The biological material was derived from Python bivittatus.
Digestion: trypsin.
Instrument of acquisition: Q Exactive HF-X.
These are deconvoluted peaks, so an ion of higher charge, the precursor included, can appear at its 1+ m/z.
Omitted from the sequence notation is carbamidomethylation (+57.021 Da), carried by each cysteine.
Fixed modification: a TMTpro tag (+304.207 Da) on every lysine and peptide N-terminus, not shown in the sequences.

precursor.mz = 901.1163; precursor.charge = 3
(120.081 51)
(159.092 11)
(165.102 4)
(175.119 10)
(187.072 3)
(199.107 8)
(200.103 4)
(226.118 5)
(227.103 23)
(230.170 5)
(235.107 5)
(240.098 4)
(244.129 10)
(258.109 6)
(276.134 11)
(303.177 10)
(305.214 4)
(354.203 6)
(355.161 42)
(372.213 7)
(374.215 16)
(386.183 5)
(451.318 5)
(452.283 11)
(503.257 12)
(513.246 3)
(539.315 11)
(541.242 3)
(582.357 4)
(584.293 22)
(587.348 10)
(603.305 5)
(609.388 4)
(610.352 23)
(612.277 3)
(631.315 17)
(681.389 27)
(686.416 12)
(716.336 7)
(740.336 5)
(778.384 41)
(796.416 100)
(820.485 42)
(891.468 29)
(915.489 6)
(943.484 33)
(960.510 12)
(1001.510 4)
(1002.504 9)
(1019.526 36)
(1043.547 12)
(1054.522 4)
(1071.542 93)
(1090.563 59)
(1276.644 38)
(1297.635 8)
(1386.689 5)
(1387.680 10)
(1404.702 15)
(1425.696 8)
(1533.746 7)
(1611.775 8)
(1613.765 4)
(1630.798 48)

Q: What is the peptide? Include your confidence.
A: FSAADFQPEQWAQLFQEAGAR
Match confidence: near certain, 99%

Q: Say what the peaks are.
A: y1 (175.119) | y3 (303.177) | y4 (374.215) | y5 (503.257) | y6 (631.315) | y7 (778.384) | y8 (891.468) | y9 (1019.526) | y10 (1090.563) | y11 (1276.644) | y12 (1404.702) | y13 (1533.746) | y14 (1630.798) | b1 (452.283) | b2 (539.315) | b3 (610.352) | b4 (681.389) | b5 (796.416) | b6 (943.484) | b7 (1071.542) | b9 (1297.635) | b10 (1425.696) | b11 (1611.775) | y9-18 (1001.510) | y9-17 (1002.504) | y12-18 (1386.689) | y12-17 (1387.680) | y14-17 (1613.765) | b7-17 (1054.522) | a3 (582.357) | a6 (915.489) | a7 (1043.547) | internal-AD (187.072) | internal-PE-28 (199.107) | internal-AQ (200.103) | internal-QP (226.118) | internal-PE (227.103) | internal-EQ-18 (240.098) | internal-EQ (258.109) | internal-FQ (276.134) | internal-QPE (355.161) | internal-QWA (386.183) | internal-PEQW (541.242) | internal-PEQWA (612.277) | internal-PEQWAQ (740.336) | imm F (120.081) | imm W (159.092) | whole tag (305.214)

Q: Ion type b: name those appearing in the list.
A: b1, b2, b3, b4, b5, b6, b7, b9, b10 and b11.

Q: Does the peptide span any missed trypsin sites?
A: Zero.

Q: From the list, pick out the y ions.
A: y1, y3, y4, y5, y6, y7, y8, y9, y10, y11, y12, y13 and y14.

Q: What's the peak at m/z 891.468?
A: You are looking at y8 at m/z 891.468, which corresponds to the last 8 residues (LFQEAGAR), charge 1+.